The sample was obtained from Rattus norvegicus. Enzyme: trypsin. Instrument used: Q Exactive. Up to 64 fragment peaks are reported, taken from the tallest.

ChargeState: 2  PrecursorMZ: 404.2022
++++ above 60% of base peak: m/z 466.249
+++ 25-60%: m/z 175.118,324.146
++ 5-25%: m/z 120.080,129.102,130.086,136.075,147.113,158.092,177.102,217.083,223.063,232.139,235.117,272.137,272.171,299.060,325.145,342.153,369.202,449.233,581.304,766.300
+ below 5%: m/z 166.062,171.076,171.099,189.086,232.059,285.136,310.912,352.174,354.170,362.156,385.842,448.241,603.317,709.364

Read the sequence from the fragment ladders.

Precursor m/z = 404.2022, charge = 2+, neutral mass = 806.390 Da.

Starting from water plus a proton (19.018), the y series reads from the C-terminus:
y1 175.118: +156.100 = R
y2 232.139: +57.021 = G
y3 369.202: +137.063 = H
y4 466.249: +97.047 = P
y5 603.317: +137.068 = H
From the last y ion to the intact peptide (MH+): 204.08 = a gap consistent with F + G

Partial sequence: [204.08]HPHGR.

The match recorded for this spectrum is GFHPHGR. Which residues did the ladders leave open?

The gap of 204.08 is GF, calculated 204.090.
Calculated mass 806.394 Da; observed 806.390 Da.

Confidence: 99%
What each peak is: immonium F = 120.080, y1-17 = 158.092, y1 = 175.118, a2 = 177.102, y2 = 232.139, int(HP) = 235.117, b3-18 = 324.146, b3 = 342.153, y3-17 = 352.174, y3 = 369.202, y4-18 = 448.241, y4 = 466.249, y5 = 603.317